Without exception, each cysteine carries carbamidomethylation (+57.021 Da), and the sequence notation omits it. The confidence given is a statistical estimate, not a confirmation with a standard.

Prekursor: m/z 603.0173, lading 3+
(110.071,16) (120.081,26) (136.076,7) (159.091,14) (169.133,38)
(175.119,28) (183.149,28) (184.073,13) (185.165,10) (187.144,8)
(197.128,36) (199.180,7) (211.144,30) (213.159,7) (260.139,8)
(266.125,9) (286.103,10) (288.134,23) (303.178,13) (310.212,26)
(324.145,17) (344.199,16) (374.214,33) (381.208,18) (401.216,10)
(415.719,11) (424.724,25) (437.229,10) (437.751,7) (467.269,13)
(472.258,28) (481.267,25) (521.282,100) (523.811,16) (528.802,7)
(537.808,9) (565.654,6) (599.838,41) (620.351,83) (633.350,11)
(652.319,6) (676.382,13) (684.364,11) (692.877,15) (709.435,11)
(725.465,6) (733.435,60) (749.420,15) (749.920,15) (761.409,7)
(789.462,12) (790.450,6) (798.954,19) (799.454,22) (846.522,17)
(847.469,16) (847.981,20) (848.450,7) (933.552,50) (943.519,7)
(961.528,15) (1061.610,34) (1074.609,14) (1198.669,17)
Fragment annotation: 175.119 is y1, 303.178 is y2, 374.214 is y3, 521.282 is y4, 620.351 is y5, 733.435 is y6, 846.522 is y7, 933.552 is y8, 1061.610 is y9, 1198.669 is y10, 599.838 is y10++, 692.877 is y11++, 749.420 is y12++, 798.954 is y13++, 211.144 is b2, 310.212 is b3, 437.751 is b7++, 961.528 is b8, 481.267 is b8++, 1074.609 is b9, 537.808 is b9++, 684.364 is y11-NH3++, 943.519 is b8-H2O, 472.258 is b8-H2O++, 528.802 is b9-H2O++, 183.149 is a2, 169.133 is PV-CO internal, 185.165 is VL-CO internal, 197.128 is PV internal, 213.159 is VL internal, 266.125 is HQ internal, 324.145 is WH internal, 437.229 is LWH internal, 633.350 is PVLWH internal, 761.409 is PVLWHQ internal, 110.071 is H immonium, 120.081 is F immonium, 159.091 is W immonium, 749.920 is y12++ 13C, 799.454 is y13++ 13C
ID: LPVLWHQSLLVFAQR
Confidence in the match: 99%
Also possible: none
PTMs: none
Chemical formula: C87H135N23O19
Protein's organism: Phaffia rhodozyma

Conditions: The sample is from Phaffia rhodozyma. Sample conditions: strain: CBS 6938; material: cells; time: 12 h culture; extract: K-ε-GG ubiquitin remnant peptide enrichment. Digest: trypsin. Acquisition details: instrument Q Exactive HF-X, fragmentation HCD.